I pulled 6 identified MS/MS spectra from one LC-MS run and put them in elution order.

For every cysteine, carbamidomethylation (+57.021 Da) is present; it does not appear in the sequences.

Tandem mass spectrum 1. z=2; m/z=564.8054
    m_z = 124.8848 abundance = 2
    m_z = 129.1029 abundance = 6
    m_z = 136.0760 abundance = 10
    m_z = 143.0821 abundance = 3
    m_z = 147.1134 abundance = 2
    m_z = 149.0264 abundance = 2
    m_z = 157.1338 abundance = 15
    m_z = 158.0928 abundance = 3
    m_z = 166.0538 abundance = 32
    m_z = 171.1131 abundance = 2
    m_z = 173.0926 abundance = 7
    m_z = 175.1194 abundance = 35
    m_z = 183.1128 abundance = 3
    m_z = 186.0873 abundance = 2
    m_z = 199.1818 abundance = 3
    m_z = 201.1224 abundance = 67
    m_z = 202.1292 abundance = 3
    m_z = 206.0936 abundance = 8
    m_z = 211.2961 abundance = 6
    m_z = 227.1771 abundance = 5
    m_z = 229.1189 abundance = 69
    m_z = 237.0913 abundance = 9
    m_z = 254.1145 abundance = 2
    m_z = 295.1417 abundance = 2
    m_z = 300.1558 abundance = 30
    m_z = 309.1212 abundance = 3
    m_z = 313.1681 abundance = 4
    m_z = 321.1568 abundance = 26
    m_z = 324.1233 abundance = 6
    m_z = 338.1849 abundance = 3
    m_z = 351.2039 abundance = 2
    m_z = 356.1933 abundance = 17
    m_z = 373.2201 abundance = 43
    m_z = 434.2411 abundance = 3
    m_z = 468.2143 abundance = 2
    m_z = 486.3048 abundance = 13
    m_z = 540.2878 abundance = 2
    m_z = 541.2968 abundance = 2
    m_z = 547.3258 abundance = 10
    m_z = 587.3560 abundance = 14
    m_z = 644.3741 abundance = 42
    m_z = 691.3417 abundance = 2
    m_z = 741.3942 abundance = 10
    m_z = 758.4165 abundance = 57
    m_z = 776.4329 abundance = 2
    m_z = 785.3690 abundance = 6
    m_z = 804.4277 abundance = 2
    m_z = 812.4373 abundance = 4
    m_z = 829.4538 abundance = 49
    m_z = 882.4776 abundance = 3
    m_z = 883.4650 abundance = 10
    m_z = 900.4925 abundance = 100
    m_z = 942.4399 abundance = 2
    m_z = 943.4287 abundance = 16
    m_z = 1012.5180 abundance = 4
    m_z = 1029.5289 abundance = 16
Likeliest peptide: VEAANGTLPTR 99%
Formula: C47H81N15O17
Precursor mass error: +2.4 ppm
Organism: Brucella abortus
Observed mass: 1127.596 Da
Fragment ions:
    m_z = 124.8848 abundance = 2 id = ?
    m_z = 129.1029 abundance = 6 id = ?
    m_z = 136.0760 abundance = 10 id = ?
    m_z = 143.0821 abundance = 3 id = int(AA)
    m_z = 147.1134 abundance = 2 id = ?
    m_z = 149.0264 abundance = 2 id = ?
    m_z = 157.1338 abundance = 15 id = ?
    m_z = 158.0928 abundance = 3 id = y1-NH3
    m_z = 166.0538 abundance = 32 id = ?
    m_z = 171.1131 abundance = 2 id = ?
    m_z = 173.0926 abundance = 7 id = ?
    m_z = 175.1194 abundance = 35 id = y1
    m_z = 183.1128 abundance = 3 id = ?
    m_z = 186.0873 abundance = 2 id = int(AN)
    m_z = 199.1818 abundance = 3 id = ?
    m_z = 201.1224 abundance = 67 id = a2
    m_z = 202.1292 abundance = 3 id = ?
    m_z = 206.0936 abundance = 8 id = ?
    m_z = 211.2961 abundance = 6 id = ?
    m_z = 227.1771 abundance = 5 id = ?
    m_z = 229.1189 abundance = 69 id = b2
    m_z = 237.0913 abundance = 9 id = ?
    m_z = 254.1145 abundance = 2 id = ?
    m_z = 295.1417 abundance = 2 id = ?
    m_z = 300.1558 abundance = 30 id = b3
    m_z = 309.1212 abundance = 3 id = ?
    m_z = 313.1681 abundance = 4 id = ?
    m_z = 321.1568 abundance = 26 id = ?
    m_z = 324.1233 abundance = 6 id = ?
    m_z = 338.1849 abundance = 3 id = ?
    m_z = 351.2039 abundance = 2 id = ?
    m_z = 356.1933 abundance = 17 id = y3-NH3
    m_z = 373.2201 abundance = 43 id = y3
    m_z = 434.2411 abundance = 3 id = ?
    m_z = 468.2143 abundance = 2 id = b5-NH3
    m_z = 486.3048 abundance = 13 id = y4
    m_z = 540.2878 abundance = 2 id = ?
    m_z = 541.2968 abundance = 2 id = ?
    m_z = 547.3258 abundance = 10 id = ?
    m_z = 587.3560 abundance = 14 id = y5
    m_z = 644.3741 abundance = 42 id = y6
    m_z = 691.3417 abundance = 2 id = ?
    m_z = 741.3942 abundance = 10 id = y7-NH3
    m_z = 758.4165 abundance = 57 id = y7
    m_z = 776.4329 abundance = 2 id = ?
    m_z = 785.3690 abundance = 6 id = ?
    m_z = 804.4277 abundance = 2 id = ?
    m_z = 812.4373 abundance = 4 id = ?
    m_z = 829.4538 abundance = 49 id = y8
    m_z = 882.4776 abundance = 3 id = y9-H2O
    m_z = 883.4650 abundance = 10 id = y9-NH3
    m_z = 900.4925 abundance = 100 id = y9
    m_z = 942.4399 abundance = 2 id = ?
    m_z = 943.4287 abundance = 16 id = ?
    m_z = 1012.5180 abundance = 4 id = ?
    m_z = 1029.5289 abundance = 16 id = y10

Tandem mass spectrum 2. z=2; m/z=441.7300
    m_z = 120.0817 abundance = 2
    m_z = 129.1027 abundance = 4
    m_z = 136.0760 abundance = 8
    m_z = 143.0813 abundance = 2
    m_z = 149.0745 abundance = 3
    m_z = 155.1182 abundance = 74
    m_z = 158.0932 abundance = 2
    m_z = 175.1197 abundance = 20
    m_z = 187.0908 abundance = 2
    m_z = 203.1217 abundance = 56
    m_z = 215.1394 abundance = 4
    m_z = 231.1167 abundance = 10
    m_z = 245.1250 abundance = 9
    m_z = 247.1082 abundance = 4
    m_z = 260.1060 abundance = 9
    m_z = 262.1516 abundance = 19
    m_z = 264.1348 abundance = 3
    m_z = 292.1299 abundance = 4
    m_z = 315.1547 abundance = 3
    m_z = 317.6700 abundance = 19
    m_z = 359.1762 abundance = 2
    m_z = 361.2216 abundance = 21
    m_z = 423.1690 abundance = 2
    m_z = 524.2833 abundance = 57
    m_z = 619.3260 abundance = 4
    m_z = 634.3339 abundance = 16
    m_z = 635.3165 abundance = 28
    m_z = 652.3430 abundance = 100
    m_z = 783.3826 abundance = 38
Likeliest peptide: VMQYVSR 99%
Formula: C38H63N11O11S
Precursor mass error: +2.9 ppm
Organism: Brucella abortus
Observed mass: 881.445 Da
Fragment ions:
    m_z = 120.0817 abundance = 2 id = ?
    m_z = 129.1027 abundance = 4 id = ?
    m_z = 136.0760 abundance = 8 id = Y immonium
    m_z = 143.0813 abundance = 2 id = ?
    m_z = 149.0745 abundance = 3 id = ?
    m_z = 155.1182 abundance = 74 id = ?
    m_z = 158.0932 abundance = 2 id = y1-NH3
    m_z = 175.1197 abundance = 20 id = y1
    m_z = 187.0908 abundance = 2 id = ?
    m_z = 203.1217 abundance = 56 id = a2
    m_z = 215.1394 abundance = 4 id = ?
    m_z = 231.1167 abundance = 10 id = b2
    m_z = 245.1250 abundance = 9 id = y2-NH3
    m_z = 247.1082 abundance = 4 id = ?
    m_z = 260.1060 abundance = 9 id = int(MQ)
    m_z = 262.1516 abundance = 19 id = y2
    m_z = 264.1348 abundance = 3 id = int(QY-CO)
    m_z = 292.1299 abundance = 4 id = int(QY)
    m_z = 315.1547 abundance = 3 id = ?
    m_z = 317.6700 abundance = 19 id = y5-H2O++
    m_z = 359.1762 abundance = 2 id = b3
    m_z = 361.2216 abundance = 21 id = y3
    m_z = 423.1690 abundance = 2 id = int(MQY)
    m_z = 524.2833 abundance = 57 id = y4
    m_z = 619.3260 abundance = 4 id = ?
    m_z = 634.3339 abundance = 16 id = y5-H2O
    m_z = 635.3165 abundance = 28 id = y5-NH3
    m_z = 652.3430 abundance = 100 id = y5
    m_z = 783.3826 abundance = 38 id = y6

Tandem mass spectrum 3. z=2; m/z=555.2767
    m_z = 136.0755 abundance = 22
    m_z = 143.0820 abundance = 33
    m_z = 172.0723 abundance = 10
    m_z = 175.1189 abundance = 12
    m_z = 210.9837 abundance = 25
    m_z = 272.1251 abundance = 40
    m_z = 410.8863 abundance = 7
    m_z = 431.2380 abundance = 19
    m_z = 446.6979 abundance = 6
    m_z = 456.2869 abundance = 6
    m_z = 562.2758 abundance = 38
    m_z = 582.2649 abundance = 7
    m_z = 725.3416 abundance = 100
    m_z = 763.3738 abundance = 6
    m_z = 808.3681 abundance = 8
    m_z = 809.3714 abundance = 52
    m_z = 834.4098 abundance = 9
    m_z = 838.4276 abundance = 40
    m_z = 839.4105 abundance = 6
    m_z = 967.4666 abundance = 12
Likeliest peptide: AAEIYMQAGR 99%
Formula: C47H76N14O15S
Precursor mass error: +4.8 ppm
Organism: Brucella abortus
Observed mass: 1108.539 Da
Fragment ions:
    m_z = 136.0755 abundance = 22 id = Y immonium
    m_z = 143.0820 abundance = 33 id = b2
    m_z = 172.0723 abundance = 10 id = ?
    m_z = 175.1189 abundance = 12 id = y1
    m_z = 210.9837 abundance = 25 id = ?
    m_z = 272.1251 abundance = 40 id = b3
    m_z = 410.8863 abundance = 7 id = ?
    m_z = 431.2380 abundance = 19 id = y4
    m_z = 446.6979 abundance = 6 id = ?
    m_z = 456.2869 abundance = 6 id = ?
    m_z = 562.2758 abundance = 38 id = y5
    m_z = 582.2649 abundance = 7 id = ?
    m_z = 725.3416 abundance = 100 id = y6
    m_z = 763.3738 abundance = 6 id = ?
    m_z = 808.3681 abundance = 8 id = ?
    m_z = 809.3714 abundance = 52 id = ?
    m_z = 834.4098 abundance = 9 id = ?
    m_z = 838.4276 abundance = 40 id = y7
    m_z = 839.4105 abundance = 6 id = ?
    m_z = 967.4666 abundance = 12 id = y8

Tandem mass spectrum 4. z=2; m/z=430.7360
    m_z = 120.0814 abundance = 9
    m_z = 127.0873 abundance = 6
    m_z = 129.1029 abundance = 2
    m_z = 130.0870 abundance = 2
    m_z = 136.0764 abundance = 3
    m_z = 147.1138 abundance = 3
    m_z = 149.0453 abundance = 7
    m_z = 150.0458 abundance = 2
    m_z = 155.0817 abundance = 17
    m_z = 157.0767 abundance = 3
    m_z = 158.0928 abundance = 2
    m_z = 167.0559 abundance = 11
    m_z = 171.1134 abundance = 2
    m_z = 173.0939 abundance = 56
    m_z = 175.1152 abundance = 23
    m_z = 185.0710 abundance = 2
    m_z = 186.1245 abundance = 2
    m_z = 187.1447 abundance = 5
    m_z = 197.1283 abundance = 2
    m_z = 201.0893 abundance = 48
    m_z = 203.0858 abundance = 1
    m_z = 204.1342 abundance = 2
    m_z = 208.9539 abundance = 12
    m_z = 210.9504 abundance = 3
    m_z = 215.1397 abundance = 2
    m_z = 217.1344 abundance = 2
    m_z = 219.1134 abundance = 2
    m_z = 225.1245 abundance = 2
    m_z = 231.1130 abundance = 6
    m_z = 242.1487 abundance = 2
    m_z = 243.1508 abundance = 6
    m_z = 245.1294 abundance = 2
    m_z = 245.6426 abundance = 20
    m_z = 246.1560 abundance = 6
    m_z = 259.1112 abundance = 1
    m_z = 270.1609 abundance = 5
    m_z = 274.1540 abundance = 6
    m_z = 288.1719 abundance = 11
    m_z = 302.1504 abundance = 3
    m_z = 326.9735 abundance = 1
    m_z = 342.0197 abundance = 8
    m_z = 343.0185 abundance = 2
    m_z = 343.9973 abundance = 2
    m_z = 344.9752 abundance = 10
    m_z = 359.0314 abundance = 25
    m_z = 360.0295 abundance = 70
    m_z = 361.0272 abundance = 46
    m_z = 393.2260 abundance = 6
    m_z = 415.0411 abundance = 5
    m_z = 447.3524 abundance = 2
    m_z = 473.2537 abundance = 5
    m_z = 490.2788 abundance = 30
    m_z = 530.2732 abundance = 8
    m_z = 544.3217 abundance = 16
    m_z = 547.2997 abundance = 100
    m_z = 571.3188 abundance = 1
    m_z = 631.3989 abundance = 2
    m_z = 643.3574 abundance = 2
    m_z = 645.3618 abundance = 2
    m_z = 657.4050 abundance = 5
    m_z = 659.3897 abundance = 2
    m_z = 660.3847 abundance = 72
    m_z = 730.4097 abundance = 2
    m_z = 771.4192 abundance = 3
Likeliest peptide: AEIGPFAR 99%
Formula: C39H61N11O11
Precursor mass error: +2.6 ppm
Organism: Brucella abortus
Observed mass: 859.457 Da
Fragment ions:
    m_z = 120.0814 abundance = 9 id = F immonium
    m_z = 127.0873 abundance = 6 id = int(GP-CO)
    m_z = 129.1029 abundance = 2 id = ?
    m_z = 130.0870 abundance = 2 id = ?
    m_z = 136.0764 abundance = 3 id = ?
    m_z = 147.1138 abundance = 3 id = ?
    m_z = 149.0453 abundance = 7 id = ?
    m_z = 150.0458 abundance = 2 id = ?
    m_z = 155.0817 abundance = 17 id = int(GP)
    m_z = 157.0767 abundance = 3 id = ?
    m_z = 158.0928 abundance = 2 id = y1-NH3
    m_z = 167.0559 abundance = 11 id = ?
    m_z = 171.1134 abundance = 2 id = int(IG)
    m_z = 173.0939 abundance = 56 id = a2
    m_z = 175.1152 abundance = 23 id = ?
    m_z = 185.0710 abundance = 2 id = ?
    m_z = 186.1245 abundance = 2 id = ?
    m_z = 187.1447 abundance = 5 id = ?
    m_z = 197.1283 abundance = 2 id = ?
    m_z = 201.0893 abundance = 48 id = b2
    m_z = 203.0858 abundance = 1 id = ?
    m_z = 204.1342 abundance = 2 id = ?
    m_z = 208.9539 abundance = 12 id = ?
    m_z = 210.9504 abundance = 3 id = ?
    m_z = 215.1397 abundance = 2 id = ?
    m_z = 217.1344 abundance = 2 id = int(PF-CO)
    m_z = 219.1134 abundance = 2 id = int(FA)
    m_z = 225.1245 abundance = 2 id = ?
    m_z = 231.1130 abundance = 6 id = ?
    m_z = 242.1487 abundance = 2 id = ?
    m_z = 243.1508 abundance = 6 id = ?
    m_z = 245.1294 abundance = 2 id = int(PF)
    m_z = 245.6426 abundance = 20 id = y4++
    m_z = 246.1560 abundance = 6 id = y2
    m_z = 259.1112 abundance = 1 id = ?
    m_z = 270.1609 abundance = 5 id = ?
    m_z = 274.1540 abundance = 6 id = y5++
    m_z = 288.1719 abundance = 11 id = ?
    m_z = 302.1504 abundance = 3 id = int(GPF)
    m_z = 326.9735 abundance = 1 id = ?
    m_z = 342.0197 abundance = 8 id = ?
    m_z = 343.0185 abundance = 2 id = ?
    m_z = 343.9973 abundance = 2 id = ?
    m_z = 344.9752 abundance = 10 id = ?
    m_z = 359.0314 abundance = 25 id = ?
    m_z = 360.0295 abundance = 70 id = ?
    m_z = 361.0272 abundance = 46 id = ?
    m_z = 393.2260 abundance = 6 id = y3
    m_z = 415.0411 abundance = 5 id = ?
    m_z = 447.3524 abundance = 2 id = ?
    m_z = 473.2537 abundance = 5 id = y4-NH3
    m_z = 490.2788 abundance = 30 id = y4
    m_z = 530.2732 abundance = 8 id = y5-NH3
    m_z = 544.3217 abundance = 16 id = ?
    m_z = 547.2997 abundance = 100 id = y5
    m_z = 571.3188 abundance = 1 id = ?
    m_z = 631.3989 abundance = 2 id = ?
    m_z = 643.3574 abundance = 2 id = y6-NH3
    m_z = 645.3618 abundance = 2 id = ?
    m_z = 657.4050 abundance = 5 id = ?
    m_z = 659.3897 abundance = 2 id = ?
    m_z = 660.3847 abundance = 72 id = y6
    m_z = 730.4097 abundance = 2 id = ?
    m_z = 771.4192 abundance = 3 id = y7-H2O

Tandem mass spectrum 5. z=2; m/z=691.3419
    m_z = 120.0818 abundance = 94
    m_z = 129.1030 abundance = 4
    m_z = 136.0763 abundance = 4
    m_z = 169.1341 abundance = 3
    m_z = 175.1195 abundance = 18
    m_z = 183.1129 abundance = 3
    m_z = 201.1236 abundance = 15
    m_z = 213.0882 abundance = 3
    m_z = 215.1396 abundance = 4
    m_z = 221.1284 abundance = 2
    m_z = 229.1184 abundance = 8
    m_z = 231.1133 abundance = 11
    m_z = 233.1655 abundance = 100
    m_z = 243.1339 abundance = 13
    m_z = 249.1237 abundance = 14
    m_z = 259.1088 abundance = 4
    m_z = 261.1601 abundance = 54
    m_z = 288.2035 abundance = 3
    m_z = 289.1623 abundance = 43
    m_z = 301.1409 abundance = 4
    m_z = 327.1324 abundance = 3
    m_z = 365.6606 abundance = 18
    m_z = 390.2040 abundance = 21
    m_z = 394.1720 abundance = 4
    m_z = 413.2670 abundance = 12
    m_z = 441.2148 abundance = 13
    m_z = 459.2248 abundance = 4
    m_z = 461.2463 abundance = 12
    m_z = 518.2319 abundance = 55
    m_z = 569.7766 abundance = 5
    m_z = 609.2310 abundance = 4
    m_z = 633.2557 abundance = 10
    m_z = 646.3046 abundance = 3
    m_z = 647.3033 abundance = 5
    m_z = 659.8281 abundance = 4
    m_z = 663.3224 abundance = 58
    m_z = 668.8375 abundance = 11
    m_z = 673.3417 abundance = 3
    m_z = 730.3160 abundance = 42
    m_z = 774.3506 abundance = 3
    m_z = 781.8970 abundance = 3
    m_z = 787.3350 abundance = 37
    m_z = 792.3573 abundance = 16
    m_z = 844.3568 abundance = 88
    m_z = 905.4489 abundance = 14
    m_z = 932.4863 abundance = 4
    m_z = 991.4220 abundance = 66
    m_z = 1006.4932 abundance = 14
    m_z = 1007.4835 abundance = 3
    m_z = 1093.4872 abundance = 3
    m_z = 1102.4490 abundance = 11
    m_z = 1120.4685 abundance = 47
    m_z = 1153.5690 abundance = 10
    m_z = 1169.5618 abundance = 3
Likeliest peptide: EVFTLEPGGYNR 99%
Formula: C62H92N16O20
Precursor mass error: +1.4 ppm
Organism: Brucella abortus
Observed mass: 1380.669 Da
Fragment ions:
    m_z = 120.0818 abundance = 94 id = F immonium
    m_z = 129.1030 abundance = 4 id = ?
    m_z = 136.0763 abundance = 4 id = Y immonium
    m_z = 169.1341 abundance = 3 id = ?
    m_z = 175.1195 abundance = 18 id = y1
    m_z = 183.1129 abundance = 3 id = ?
    m_z = 201.1236 abundance = 15 id = a2
    m_z = 213.0882 abundance = 3 id = ?
    m_z = 215.1396 abundance = 4 id = ?
    m_z = 221.1284 abundance = 2 id = ?
    m_z = 229.1184 abundance = 8 id = b2
    m_z = 231.1133 abundance = 11 id = ?
    m_z = 233.1655 abundance = 100 id = ?
    m_z = 243.1339 abundance = 13 id = ?
    m_z = 249.1237 abundance = 14 id = ?
    m_z = 259.1088 abundance = 4 id = ?
    m_z = 261.1601 abundance = 54 id = ?
    m_z = 288.2035 abundance = 3 id = ?
    m_z = 289.1623 abundance = 43 id = y2
    m_z = 301.1409 abundance = 4 id = ?
    m_z = 327.1324 abundance = 3 id = ?
    m_z = 365.6606 abundance = 18 id = ?
    m_z = 390.2040 abundance = 21 id = ?
    m_z = 394.1720 abundance = 4 id = ?
    m_z = 413.2670 abundance = 12 id = ?
    m_z = 441.2148 abundance = 13 id = ?
    m_z = 459.2248 abundance = 4 id = b4-H2O
    m_z = 461.2463 abundance = 12 id = ?
    m_z = 518.2319 abundance = 55 id = ?
    m_z = 569.7766 abundance = 5 id = ?
    m_z = 609.2310 abundance = 4 id = ?
    m_z = 633.2557 abundance = 10 id = ?
    m_z = 646.3046 abundance = 3 id = ?
    m_z = 647.3033 abundance = 5 id = ?
    m_z = 659.8281 abundance = 4 id = ?
    m_z = 663.3224 abundance = 58 id = y6
    m_z = 668.8375 abundance = 11 id = ?
    m_z = 673.3417 abundance = 3 id = ?
    m_z = 730.3160 abundance = 42 id = ?
    m_z = 774.3506 abundance = 3 id = y7-H2O
    m_z = 781.8970 abundance = 3 id = ?
    m_z = 787.3350 abundance = 37 id = ?
    m_z = 792.3573 abundance = 16 id = y7
    m_z = 844.3568 abundance = 88 id = ?
    m_z = 905.4489 abundance = 14 id = y8
    m_z = 932.4863 abundance = 4 id = ?
    m_z = 991.4220 abundance = 66 id = ?
    m_z = 1006.4932 abundance = 14 id = y9
    m_z = 1007.4835 abundance = 3 id = ?
    m_z = 1093.4872 abundance = 3 id = ?
    m_z = 1102.4490 abundance = 11 id = ?
    m_z = 1120.4685 abundance = 47 id = ?
    m_z = 1153.5690 abundance = 10 id = y10
    m_z = 1169.5618 abundance = 3 id = ?
Further peaks fit a co-eluting peptide: FLEFGGPDGGDGGR, 2+, precursor 690.81. Ions: b2 261.1601, b3 390.2040, y6 518.2319, y7 633.2557, y8 730.3160, y9 787.3350, y10 844.3568, y11 991.4220, y12 1120.4685

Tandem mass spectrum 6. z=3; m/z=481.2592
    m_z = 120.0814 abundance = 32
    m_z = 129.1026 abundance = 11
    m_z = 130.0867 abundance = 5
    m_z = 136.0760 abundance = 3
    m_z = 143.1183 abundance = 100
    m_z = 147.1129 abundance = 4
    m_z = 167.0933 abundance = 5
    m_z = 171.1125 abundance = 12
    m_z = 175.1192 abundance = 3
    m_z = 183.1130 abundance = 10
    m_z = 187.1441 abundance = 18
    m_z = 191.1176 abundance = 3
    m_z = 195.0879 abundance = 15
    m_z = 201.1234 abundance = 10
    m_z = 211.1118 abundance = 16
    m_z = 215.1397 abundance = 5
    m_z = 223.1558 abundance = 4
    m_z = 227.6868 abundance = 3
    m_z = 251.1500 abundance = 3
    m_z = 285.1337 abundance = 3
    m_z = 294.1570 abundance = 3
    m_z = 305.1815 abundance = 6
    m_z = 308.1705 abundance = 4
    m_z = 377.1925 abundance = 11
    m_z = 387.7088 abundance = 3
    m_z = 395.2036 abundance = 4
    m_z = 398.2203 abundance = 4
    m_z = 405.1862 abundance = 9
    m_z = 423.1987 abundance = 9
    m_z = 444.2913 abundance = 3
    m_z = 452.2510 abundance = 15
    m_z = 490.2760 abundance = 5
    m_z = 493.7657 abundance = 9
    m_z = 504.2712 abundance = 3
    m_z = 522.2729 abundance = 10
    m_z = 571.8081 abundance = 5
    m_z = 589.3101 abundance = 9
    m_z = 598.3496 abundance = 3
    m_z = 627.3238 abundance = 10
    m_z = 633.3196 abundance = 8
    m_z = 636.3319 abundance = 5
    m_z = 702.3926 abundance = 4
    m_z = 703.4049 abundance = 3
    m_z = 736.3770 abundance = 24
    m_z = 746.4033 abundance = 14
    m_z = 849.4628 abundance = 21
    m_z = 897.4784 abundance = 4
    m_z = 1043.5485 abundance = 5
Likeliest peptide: GIEVGHIFHFGTK 99%
Formula: C68H100N18O17
Precursor mass error: +3.0 ppm
Organism: Brucella abortus
Observed mass: 1440.756 Da
Fragment ions:
    m_z = 120.0814 abundance = 32 id = F immonium
    m_z = 129.1026 abundance = 11 id = y1-H2O
    m_z = 130.0867 abundance = 5 id = y1-NH3
    m_z = 136.0760 abundance = 3 id = ?
    m_z = 143.1183 abundance = 100 id = a2
    m_z = 147.1129 abundance = 4 id = y1
    m_z = 167.0933 abundance = 5 id = int(GH-CO)
    m_z = 171.1125 abundance = 12 id = b2
    m_z = 175.1192 abundance = 3 id = ?
    m_z = 183.1130 abundance = 10 id = ?
    m_z = 187.1441 abundance = 18 id = ?
    m_z = 191.1176 abundance = 3 id = ?
    m_z = 195.0879 abundance = 15 id = int(GH)
    m_z = 201.1234 abundance = 10 id = ?
    m_z = 211.1118 abundance = 16 id = ?
    m_z = 215.1397 abundance = 5 id = ?
    m_z = 223.1558 abundance = 4 id = int(HI-CO)
    m_z = 227.6868 abundance = 3 id = ?
    m_z = 251.1500 abundance = 3 id = int(HI)
    m_z = 285.1337 abundance = 3 id = int(FH)
    m_z = 294.1570 abundance = 3 id = int(VGH)
    m_z = 305.1815 abundance = 6 id = y3
    m_z = 308.1705 abundance = 4 id = int(GHI)
    m_z = 377.1925 abundance = 11 id = ?
    m_z = 387.7088 abundance = 3 id = ?
    m_z = 395.2036 abundance = 4 id = ?
    m_z = 398.2203 abundance = 4 id = int(HIF)
    m_z = 405.1862 abundance = 9 id = ?
    m_z = 423.1987 abundance = 9 id = int(EVGH)
    m_z = 444.2913 abundance = 3 id = ?
    m_z = 452.2510 abundance = 15 id = y4
    m_z = 490.2760 abundance = 5 id = ?
    m_z = 493.7657 abundance = 9 id = y8++
    m_z = 504.2712 abundance = 3 id = ?
    m_z = 522.2729 abundance = 10 id = y9++
    m_z = 571.8081 abundance = 5 id = y10++
    m_z = 589.3101 abundance = 9 id = y5
    m_z = 598.3496 abundance = 3 id = ?
    m_z = 627.3238 abundance = 10 id = y11-H2O++
    m_z = 633.3196 abundance = 8 id = ?
    m_z = 636.3319 abundance = 5 id = y11++
    m_z = 702.3926 abundance = 4 id = ?
    m_z = 703.4049 abundance = 3 id = ?
    m_z = 736.3770 abundance = 24 id = y6
    m_z = 746.4033 abundance = 14 id = ?
    m_z = 849.4628 abundance = 21 id = y7
    m_z = 897.4784 abundance = 4 id = ?
    m_z = 1043.5485 abundance = 5 id = y9

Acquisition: Sample source (organism): Brucella abortus. Cells were washed, sonicated in lysis buffer, then proteins were reduced, alkylated and trypsin-digested in solution. Nano-LC C18, 195 min gradient, Q Exactive HF, data-dependent top-15 HCD, label-free quantification with Proteome Discoverer/SEQUEST. Conditions of this sample: strain: 104-M; material: cells. Cleaved with trypsin.